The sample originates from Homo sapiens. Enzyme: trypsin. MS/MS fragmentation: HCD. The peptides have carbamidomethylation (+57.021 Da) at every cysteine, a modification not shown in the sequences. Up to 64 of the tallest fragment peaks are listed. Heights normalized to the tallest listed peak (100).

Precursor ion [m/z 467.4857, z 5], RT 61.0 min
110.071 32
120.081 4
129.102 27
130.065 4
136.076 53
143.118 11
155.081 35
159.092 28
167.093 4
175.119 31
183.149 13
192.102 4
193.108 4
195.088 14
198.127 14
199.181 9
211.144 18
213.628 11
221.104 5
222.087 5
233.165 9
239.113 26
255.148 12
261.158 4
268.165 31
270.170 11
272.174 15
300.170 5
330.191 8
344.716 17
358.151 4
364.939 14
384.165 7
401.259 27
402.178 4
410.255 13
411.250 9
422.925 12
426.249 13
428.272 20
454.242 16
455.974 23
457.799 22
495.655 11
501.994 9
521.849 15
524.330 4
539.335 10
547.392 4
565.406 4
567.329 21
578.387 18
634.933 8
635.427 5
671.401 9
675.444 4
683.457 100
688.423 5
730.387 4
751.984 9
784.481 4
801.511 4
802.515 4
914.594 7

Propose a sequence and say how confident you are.
PGLWLYTHPLIKLLFLPRR
Posterior probability: 99%

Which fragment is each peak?
110.071 → H immonium
120.081 → F immonium
136.076 → Y immonium
155.081 → b2+
159.092 → W immonium
175.119 → y1+
183.149 → int. PL-CO
211.144 → int. PL
221.104 → int. TH-H2O
233.165 → int. LF-CO
239.113 → int. TH
261.158 → int. LF
268.165 → b3+
272.174 → int. LW-CO
300.170 → int. LW
344.716 → y5++
384.165 → int. YTH-H2O
401.259 → y6++
402.178 → int. YTH
411.250 → y3-NH3+
426.249 → a4+
428.272 → y3+
454.242 → b4+
455.974 → y11+++
457.799 → y7++
521.849 → y8++
524.330 → y4-NH3+
539.335 → a5+
565.406 → int. PLIKL
567.329 → b5+
578.387 → y9++
634.933 → y10++
671.401 → y5-NH3+
683.457 → y11++
688.423 → y5+
730.387 → b6+
751.984 → y12++
784.481 → y6-NH3+
801.511 → y6+
802.515 → y13++
914.594 → y7+

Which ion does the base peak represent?
The ion y11++ accounts for m/z 683.457: the last 11 residues (PLIKLLFLPRR), charge 2+.

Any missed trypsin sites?
2 missed, following K12 and R18.

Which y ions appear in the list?
y1, y3, y5, y6, y7, y8, y9, y10, y11, y12 and y13.

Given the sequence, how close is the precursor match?
Referenced to the computed m/z of 467.4860, the error is -0.6 ppm.